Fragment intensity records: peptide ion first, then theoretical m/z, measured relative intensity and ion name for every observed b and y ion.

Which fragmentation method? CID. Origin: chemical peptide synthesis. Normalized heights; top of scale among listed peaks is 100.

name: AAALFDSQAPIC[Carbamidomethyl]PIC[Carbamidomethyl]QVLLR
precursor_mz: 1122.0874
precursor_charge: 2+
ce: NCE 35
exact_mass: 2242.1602
msms:
  327.203: 1  # b(4)
  401.287: 3  # y(3)
  474.271: 2  # b(5)
  500.355: 2  # y(4)
  589.298: 2  # b(6)
  628.414: 2  # y(5)
  636.352: 1  # y(10)^2+
  676.330: 2  # b(7)
  684.878: 1  # y(11)^2+
  720.397: 1  # y(12)^2+
  784.426: 1  # y(13)^2+
  788.445: 10  # y(6)
  804.389: 9  # b(8)
  827.942: 1  # y(14)^2+
  875.426: 32  # b(9)
  885.456: 1  # y(15)^2+
  901.529: 1  # y(7)
  972.479: 1  # b(10)
  998.582: 25  # y(8)
  1051.050: 1  # y(18)^2+
  1085.563: 10  # b(11)
  1086.569: 7  # y(19)^2+
  1158.612: 27  # y(9)
  1245.593: 9  # b(12)
  1271.696: 1  # y(10)
  1342.646: 1  # b(13)
  1368.749: 100  # y(11)
  1439.786: 24  # y(12)
  1455.730: 4  # b(14)
  1567.845: 3  # y(13)
  1615.761: 1  # b(15)
  1654.877: 4  # y(14)
  1743.819: 1  # b(16)
  1769.904: 2  # y(15)
  1842.888: 2  # b(17)
  1916.972: 1  # y(16)
  1955.972: 1  # b(18)

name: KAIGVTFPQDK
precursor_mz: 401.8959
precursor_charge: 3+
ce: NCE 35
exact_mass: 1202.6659
msms:
  131.574: 1  # y(2)^2+
  147.113: 1  # y(1)
  157.115: 1  # b(3)^2+
  200.139: 1  # b(2)
  235.160: 1  # b(5)^2+
  244.129: 33  # y(4)^2+
  285.684: 17  # b(6)^2+
  313.223: 1  # b(3)
  317.663: 23  # y(5)^2+
  359.218: 27  # b(7)^2+
  368.187: 23  # y(6)^2+
  370.245: 3  # b(4)
  390.198: 16  # y(3)
  417.721: 1  # y(7)^2+
  469.313: 22  # b(5)
  471.774: 2  # b(9)^2+
  487.251: 100  # y(4)
  529.287: 2  # b(10)^2+
  538.293: 1  # y(10)^2+
  570.361: 24  # b(6)
  634.320: 16  # y(5)
  717.429: 11  # b(7)
  735.367: 3  # y(6)

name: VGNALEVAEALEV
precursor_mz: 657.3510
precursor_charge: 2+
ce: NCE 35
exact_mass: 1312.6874
msms:
  247.129: 18  # y(2)
  271.140: 1  # b(3)
  342.177: 5  # b(4)
  360.213: 10  # y(3)
  431.250: 19  # y(4)
  455.261: 21  # b(5)
  560.293: 42  # y(5)
  584.304: 52  # b(6)
  631.330: 91  # y(6)
  683.372: 67  # b(7)
  730.398: 45  # y(7)
  754.409: 45  # b(8)
  859.441: 19  # y(8)
  883.452: 53  # b(9)
  954.489: 46  # b(10)
  972.525: 5  # y(9)
  1043.562: 1  # y(10)
  1067.573: 100  # b(11)
  1157.605: 1  # y(11)
  1196.616: 38  # b(12)
  1214.626: 1  # y(12)

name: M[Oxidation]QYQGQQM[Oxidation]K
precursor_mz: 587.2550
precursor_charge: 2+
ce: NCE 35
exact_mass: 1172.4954
msms:
  276.101: 48  # b(2)
  294.148: 12  # y(2)
  368.176: 5  # y(6)^2+
  422.207: 29  # y(3)
  439.165: 54  # b(3)
  449.708: 9  # y(7)^2+
  550.265: 20  # y(4)
  567.223: 60  # b(4)
  607.287: 100  # y(5)
  624.245: 5  # b(5)
  735.345: 55  # y(6)
  752.303: 21  # b(6)
  880.362: 15  # b(7)
  898.409: 91  # y(7)
  1026.467: 3  # y(8)
  1027.397: 10  # b(8)

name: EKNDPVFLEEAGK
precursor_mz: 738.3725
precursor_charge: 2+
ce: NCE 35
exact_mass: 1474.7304
msms:
  258.145: 1  # b(2)
  275.171: 4  # y(3)
  342.172: 1  # b(6)^2+
  372.188: 3  # b(3)
  397.208: 1  # y(7)^2+
  404.214: 6  # y(4)
  446.742: 1  # y(8)^2+
  472.248: 1  # b(8)^2+
  487.215: 24  # b(4)
  495.269: 1  # y(9)^2+
  533.257: 12  # y(5)
  552.782: 1  # y(10)^2+
  584.267: 1  # b(5)
  601.290: 1  # b(10)^2+
  636.809: 1  # b(11)^2+
  646.341: 14  # y(6)
  665.320: 11  # b(12)^2+
  673.851: 11  # y(12)^2+
  683.336: 4  # b(6)
  793.409: 26  # y(7)
  830.404: 3  # b(7)
  892.477: 2  # y(8)
  943.488: 4  # b(8)
  989.530: 100  # y(9)
  1072.531: 4  # b(9)
  1104.557: 17  # y(10)
  1201.573: 5  # b(10)
  1218.600: 29  # y(11)
  1272.611: 3  # b(11)
  1329.632: 3  # b(12)
  1346.695: 1  # y(12)

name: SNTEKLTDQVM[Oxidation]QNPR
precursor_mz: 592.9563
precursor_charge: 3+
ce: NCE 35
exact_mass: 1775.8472
msms:
  175.119: 2  # y(1)
  193.611: 1  # y(3)^2+
  202.082: 7  # b(2)
  257.640: 1  # y(4)^2+
  272.172: 23  # y(2)
  303.130: 3  # b(3)
  331.158: 23  # y(5)^2+
  337.179: 1  # b(6)^2+
  380.692: 25  # y(6)^2+
  386.215: 19  # y(3)
  432.173: 4  # b(4)
  444.721: 16  # y(7)^2+
  445.217: 16  # b(8)^2+
  502.235: 12  # y(8)^2+
  509.246: 18  # b(9)^2+
  514.273: 42  # y(4)
  552.759: 10  # y(9)^2+
  558.780: 21  # b(10)^2+
  560.267: 9  # b(5)
  609.301: 6  # y(10)^2+
  632.298: 10  # b(11)^2+
  661.309: 95  # y(5)
  673.348: 20  # y(11)^2+
  673.352: 20  # b(6)
  696.327: 13  # b(12)^2+
  737.870: 19  # y(12)^2+
  753.349: 38  # b(13)^2+
  760.377: 20  # y(6)
  774.399: 11  # b(7)
  788.393: 100  # y(13)^2+
  801.875: 2  # b(14)^2+
  845.415: 1  # y(14)^2+
  888.436: 4  # y(7)
  889.426: 10  # b(8)
  1003.463: 1  # y(8)
  1017.485: 15  # b(9)
  1104.510: 1  # y(9)
  1116.553: 7  # b(10)
  1263.589: 1  # b(11)

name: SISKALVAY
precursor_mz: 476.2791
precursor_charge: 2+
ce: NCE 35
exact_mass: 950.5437
msms:
  182.081: 49  # y(1)
  201.123: 24  # b(2)
  244.147: 1  # b(5)^2+
  253.118: 30  # y(2)
  288.155: 2  # b(3)
  300.689: 1  # b(6)^2+
  350.224: 1  # b(7)^2+
  352.187: 10  # y(3)
  376.221: 1  # y(7)^2+
  385.742: 8  # b(8)^2+
  416.250: 2  # b(4)
  432.763: 1  # y(8)^2+
  465.271: 2  # y(4)
  487.287: 2  # b(5)
  536.308: 2  # y(5)
  600.372: 17  # b(6)
  664.403: 3  # y(6)
  699.440: 44  # b(7)
  751.435: 100  # y(7)
  770.477: 56  # b(8)
  864.519: 1  # y(8)

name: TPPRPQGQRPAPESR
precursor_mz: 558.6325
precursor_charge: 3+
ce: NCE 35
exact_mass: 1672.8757
msms:
  175.119: 1  # y(1)
  196.100: 1  # y(3)^2+
  199.108: 1  # b(2)
  262.151: 35  # y(2)
  275.161: 1  # b(5)^2+
  280.145: 1  # y(5)^2+
  296.160: 1  # b(3)
  328.672: 1  # y(6)^2+
  339.190: 1  # b(6)^2+
  367.701: 1  # b(7)^2+
  391.194: 1  # y(3)
  406.722: 1  # y(7)^2+
  431.730: 1  # b(8)^2+
  452.262: 1  # b(4)
  470.752: 1  # y(8)^2+
  488.246: 5  # y(4)
  499.262: 2  # y(9)^2+
  509.781: 12  # b(9)^2+
  549.314: 3  # b(5)
  563.292: 1  # y(10)^2+
  593.826: 4  # b(11)^2+
  611.818: 6  # y(11)^2+
  642.352: 2  # b(12)^2+
  656.336: 12  # y(6)
  677.373: 1  # b(6)
  689.869: 2  # y(12)^2+
  706.873: 100  # b(13)^2+
  734.394: 1  # b(7)
  738.395: 1  # y(13)^2+
  750.389: 4  # b(14)^2+
  786.921: 1  # y(14)^2+
  812.437: 1  # y(7)
  862.453: 1  # b(8)
  940.496: 1  # y(8)
  997.517: 1  # y(9)
  1018.554: 1  # b(9)
  1186.644: 1  # b(11)
  1222.629: 1  # y(11)

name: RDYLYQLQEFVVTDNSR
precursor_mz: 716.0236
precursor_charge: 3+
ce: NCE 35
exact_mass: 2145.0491
msms:
  218.103: 1  # b(3)^2+
  246.114: 1  # y(4)^2+
  262.151: 3  # y(2)
  272.135: 1  # b(2)
  346.172: 2  # y(6)^2+
  356.177: 1  # b(5)^2+
  376.194: 11  # y(3)
  395.706: 2  # y(7)^2+
  420.206: 2  # b(6)^2+
  435.199: 1  # b(3)
  469.241: 5  # y(8)^2+
  476.748: 5  # b(7)^2+
  491.221: 54  # y(4)
  533.762: 4  # y(9)^2+
  540.777: 9  # b(8)^2+
  548.283: 7  # b(4)
  592.269: 82  # y(5)
  597.791: 9  # y(10)^2+
  605.299: 24  # b(9)^2+
  654.333: 3  # y(11)^2+
  678.833: 77  # b(10)^2+
  691.337: 99  # y(6)
  711.346: 2  # b(5)
  718.362: 1  # y(12)^2+
  728.367: 80  # b(11)^2+
  777.901: 100  # b(12)^2+
  790.405: 34  # y(7)
  799.894: 1  # y(13)^2+
  828.425: 79  # b(13)^2+
  839.405: 17  # b(6)
  856.436: 1  # y(14)^2+
  885.938: 10  # b(14)^2+
  937.474: 18  # y(8)
  942.960: 18  # b(15)^2+
  952.489: 10  # b(7)
  986.476: 5  # b(16)^2+
  995.481: 1  # y(16)^2+
  1066.516: 10  # y(9)
  1080.547: 6  # b(8)
  1194.575: 4  # y(10)
  1209.590: 6  # b(9)
  1307.659: 1  # y(11)
  1356.658: 4  # b(10)
  1455.727: 2  # b(11)
  1554.795: 1  # b(12)

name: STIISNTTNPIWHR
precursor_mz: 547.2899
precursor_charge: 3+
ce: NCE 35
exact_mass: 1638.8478
msms:
  156.593: 1  # y(2)^2+
  175.119: 1  # y(1)
  189.087: 6  # b(2)
  249.632: 1  # y(3)^2+
  302.171: 4  # b(3)
  306.174: 1  # y(4)^2+
  312.178: 1  # y(2)
  354.701: 2  # y(5)^2+
  411.722: 2  # y(6)^2+
  415.255: 4  # b(4)
  462.246: 2  # y(7)^2+
  498.257: 3  # y(3)
  502.287: 2  # b(5)
  512.770: 3  # y(8)^2+
  569.791: 6  # y(9)^2+
  611.341: 1  # y(4)
  613.307: 23  # y(10)^2+
  616.330: 1  # b(6)
  669.849: 42  # y(11)^2+
  708.394: 2  # y(5)
  717.378: 2  # b(7)
  726.391: 100  # y(12)^2+
  733.375: 1  # b(13)^2+
  776.915: 1  # y(13)^2+
  818.425: 1  # b(8)
  822.437: 1  # y(6)
  923.485: 1  # y(7)
  932.468: 1  # b(9)
  1024.532: 1  # y(8)
  1029.521: 1  # b(10)

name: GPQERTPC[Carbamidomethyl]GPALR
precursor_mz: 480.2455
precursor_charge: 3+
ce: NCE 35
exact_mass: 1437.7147
msms:
  155.081: 6  # b(2)
  175.119: 1  # y(1)
  228.650: 3  # y(4)^2+
  257.161: 2  # y(5)^2+
  283.140: 4  # b(3)
  284.646: 3  # b(5)^2+
  288.203: 1  # y(2)
  335.169: 5  # b(6)^2+
  337.176: 1  # y(6)^2+
  359.240: 2  # y(3)
  383.696: 5  # b(7)^2+
  385.703: 32  # y(7)^2+
  412.183: 4  # b(4)
  436.226: 5  # y(8)^2+
  456.293: 18  # y(4)
  463.711: 19  # b(8)^2+
  492.222: 7  # b(9)^2+
  513.314: 22  # y(5)
  514.277: 36  # y(9)^2+
  540.748: 1  # b(10)^2+
  568.284: 3  # b(5)
  576.267: 1  # b(11)^2+
  578.798: 64  # y(10)^2+
  632.809: 1  # b(12)^2+
  642.828: 100  # y(11)^2+
  669.331: 13  # b(6)
  673.345: 6  # y(6)
  691.354: 1  # y(12)^2+
  770.398: 9  # y(7)
  871.445: 1  # y(8)
  926.415: 1  # b(8)
  983.436: 1  # b(9)

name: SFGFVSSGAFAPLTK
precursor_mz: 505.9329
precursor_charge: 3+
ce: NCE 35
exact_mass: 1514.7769
msms:
  147.113: 1  # y(1)
  229.652: 3  # y(4)^2+
  235.108: 40  # b(2)
  248.160: 1  # y(2)
  265.171: 3  # y(5)^2+
  292.129: 4  # b(3)
  338.705: 24  # y(6)^2+
  361.245: 1  # y(3)
  374.224: 5  # y(7)^2+
  402.734: 8  # y(8)^2+
  439.198: 17  # b(4)
  446.250: 10  # y(9)^2+
  458.297: 19  # y(4)
  489.766: 11  # y(10)^2+
  529.334: 32  # y(5)
  538.266: 18  # b(5)
  539.301: 14  # y(11)^2+
  612.835: 2  # y(12)^2+
  625.298: 4  # b(6)
  641.346: 100  # y(13)^2+
  676.403: 46  # y(6)
  712.330: 3  # b(7)
  714.880: 1  # y(14)^2+
  747.440: 6  # y(7)
  769.352: 22  # b(8)
  804.461: 7  # y(8)
  840.389: 19  # b(9)
  891.493: 1  # y(9)
  978.525: 1  # y(10)
  987.457: 4  # b(10)
  1058.494: 1  # b(11)
  1077.594: 1  # y(11)
  1224.662: 1  # y(12)